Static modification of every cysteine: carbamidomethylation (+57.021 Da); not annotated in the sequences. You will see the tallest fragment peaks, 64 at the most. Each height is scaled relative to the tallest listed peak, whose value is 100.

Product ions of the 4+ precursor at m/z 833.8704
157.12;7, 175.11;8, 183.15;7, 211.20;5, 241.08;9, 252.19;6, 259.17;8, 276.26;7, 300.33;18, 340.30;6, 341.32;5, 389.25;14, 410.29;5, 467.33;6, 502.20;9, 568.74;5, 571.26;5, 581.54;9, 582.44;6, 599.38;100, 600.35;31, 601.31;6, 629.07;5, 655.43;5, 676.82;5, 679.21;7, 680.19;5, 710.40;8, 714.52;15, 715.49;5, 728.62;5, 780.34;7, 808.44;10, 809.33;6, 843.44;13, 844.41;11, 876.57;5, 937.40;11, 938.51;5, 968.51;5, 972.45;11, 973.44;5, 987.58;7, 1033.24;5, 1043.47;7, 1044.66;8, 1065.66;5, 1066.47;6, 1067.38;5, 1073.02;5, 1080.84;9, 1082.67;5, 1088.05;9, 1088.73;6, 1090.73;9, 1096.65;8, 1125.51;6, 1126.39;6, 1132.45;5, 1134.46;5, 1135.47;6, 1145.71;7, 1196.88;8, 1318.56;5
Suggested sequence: AIRS[Phospho]GNEEESGNEQVNHNDEAEEDPLLTR
Confidence: 0.99
Chemical formula: C130H207N42O59P
Calculated monoisotopic mass: 3331.4226 Da
Matched intensity: 68%
Bonds covered: 17 of 28
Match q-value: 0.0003
Protein match: Palmitoyltransferase AKR1 (AKR1, P39010)
Order not fixed by the main ion series: I2-N6, G11-Q14, V15-D19
Matched peaks:
599.38: y_5
600.35: y_5 iso1
300.33: y_5(2+)
714.52: y_6
389.25: y_3
843.44: y_7
937.40: b_8
972.45: y_8
808.44: b_7
1090.73: y_19(2+)
1080.84: b_19(2+)
502.20: y_4
1088.05: y_28(3+)
175.11: y_1
710.40: b_7-H3PO4
259.17: y_2-NH3
1096.65: b_20-H3PO4(2+)
276.26: y_2
679.21: b_6
780.34: a_7
1043.47: y_9
1135.47: b_10-H2O
467.33: b_5-H3PO4
1066.47: b_9
809.33: b_7 iso1
340.30: b_6(2+)
876.57: y_15(2+)
938.51: b_8 iso1
410.29: b_4-H3PO4
968.51: b_9-H3PO4
715.49: y_6 iso1
1067.38: b_9 iso1
973.44: y_8 iso1
1132.45: b_21-H3PO4(2+)

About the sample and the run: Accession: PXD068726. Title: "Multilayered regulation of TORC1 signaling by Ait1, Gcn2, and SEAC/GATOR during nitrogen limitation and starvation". The sample is from Saccharomyces cerevisiae. Protease for the digest: trypsin. What were the spectra measured on? Orbitrap Fusion Lumos. Low-resolution MS/MS; allow 0.5 m/z on fragment masses.